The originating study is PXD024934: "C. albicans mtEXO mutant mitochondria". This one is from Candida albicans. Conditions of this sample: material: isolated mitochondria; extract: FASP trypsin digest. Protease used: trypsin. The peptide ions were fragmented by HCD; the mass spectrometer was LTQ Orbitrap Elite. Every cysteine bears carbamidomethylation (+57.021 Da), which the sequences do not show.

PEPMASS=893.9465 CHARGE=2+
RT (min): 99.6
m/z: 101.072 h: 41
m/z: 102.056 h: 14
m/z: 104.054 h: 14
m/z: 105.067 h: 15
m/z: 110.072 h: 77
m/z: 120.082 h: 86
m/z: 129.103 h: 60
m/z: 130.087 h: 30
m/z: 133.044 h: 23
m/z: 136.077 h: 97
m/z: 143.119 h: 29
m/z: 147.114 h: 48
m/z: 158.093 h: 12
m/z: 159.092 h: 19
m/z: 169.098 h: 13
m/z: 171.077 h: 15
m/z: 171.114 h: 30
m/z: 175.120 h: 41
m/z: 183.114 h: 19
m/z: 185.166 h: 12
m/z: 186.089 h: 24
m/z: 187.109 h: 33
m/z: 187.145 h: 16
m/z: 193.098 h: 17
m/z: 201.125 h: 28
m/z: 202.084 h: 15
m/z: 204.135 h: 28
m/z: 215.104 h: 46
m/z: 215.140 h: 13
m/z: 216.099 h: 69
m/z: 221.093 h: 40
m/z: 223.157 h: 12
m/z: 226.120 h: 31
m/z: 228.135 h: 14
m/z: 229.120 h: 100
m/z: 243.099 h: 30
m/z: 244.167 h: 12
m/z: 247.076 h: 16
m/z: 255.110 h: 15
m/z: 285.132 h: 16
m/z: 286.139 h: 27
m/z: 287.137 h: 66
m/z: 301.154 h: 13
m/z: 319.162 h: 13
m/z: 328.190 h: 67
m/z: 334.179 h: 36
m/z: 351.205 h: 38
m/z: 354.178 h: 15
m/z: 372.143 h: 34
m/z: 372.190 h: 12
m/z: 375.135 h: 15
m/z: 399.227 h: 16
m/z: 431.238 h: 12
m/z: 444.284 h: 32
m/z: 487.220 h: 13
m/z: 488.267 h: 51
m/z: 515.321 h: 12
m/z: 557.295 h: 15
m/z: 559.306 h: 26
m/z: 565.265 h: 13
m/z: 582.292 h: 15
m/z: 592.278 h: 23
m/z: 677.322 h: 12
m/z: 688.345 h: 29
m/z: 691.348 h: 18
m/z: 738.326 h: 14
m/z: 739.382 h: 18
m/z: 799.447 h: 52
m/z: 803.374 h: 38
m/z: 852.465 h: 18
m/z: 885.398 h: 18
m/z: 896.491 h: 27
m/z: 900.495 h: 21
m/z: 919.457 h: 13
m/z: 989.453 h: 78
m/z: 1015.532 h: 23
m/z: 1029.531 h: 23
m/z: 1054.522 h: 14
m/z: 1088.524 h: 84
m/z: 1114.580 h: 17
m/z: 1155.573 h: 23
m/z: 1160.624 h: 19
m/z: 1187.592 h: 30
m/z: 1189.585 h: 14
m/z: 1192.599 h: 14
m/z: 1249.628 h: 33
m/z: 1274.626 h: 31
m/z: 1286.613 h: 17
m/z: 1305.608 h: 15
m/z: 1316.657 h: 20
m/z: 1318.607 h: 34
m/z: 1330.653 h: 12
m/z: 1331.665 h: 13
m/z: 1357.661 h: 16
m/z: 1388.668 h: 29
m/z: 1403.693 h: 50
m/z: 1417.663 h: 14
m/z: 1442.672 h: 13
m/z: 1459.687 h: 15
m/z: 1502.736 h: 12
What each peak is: y1 +K (147.11) | y2 +G (204.14) | y3 +F (351.21) | y4 +H (488.27) | y5 +A (559.31) | y6 +E (688.35) | y7 +D (803.37) | y8 +W (989.45) | y9 +V (1088.52) | y10 +V (1187.59) | y11 +S (1274.63) | y12 +N (1388.67) | b2 +ID (229.12) | b3 +V (328.19) | b4 +A (399.23) | y1-H2O (129.10) | y1-NH3 (130.09) | y2-NH3 (187.11) | y3-NH3 (334.18) | y13-NH3 (1442.67) | b6-H2O (582.29) | a2 (201.13) | int DVA (286.14) | int NSV (301.15) | int VANS (372.19) | imm E (102.06) | imm H (110.07) | imm F (120.08) | imm W (159.09)
Match: IDVANSVVWDEAHFGK
Confidence: firm, 99%
Next best: none
Error: +5.5 ppm | Backbone bonds with an ion: 14 of 15 | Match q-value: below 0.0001 | Measured neutral mass: 1785.878 Da | Residues the ladder does not order: I1-D2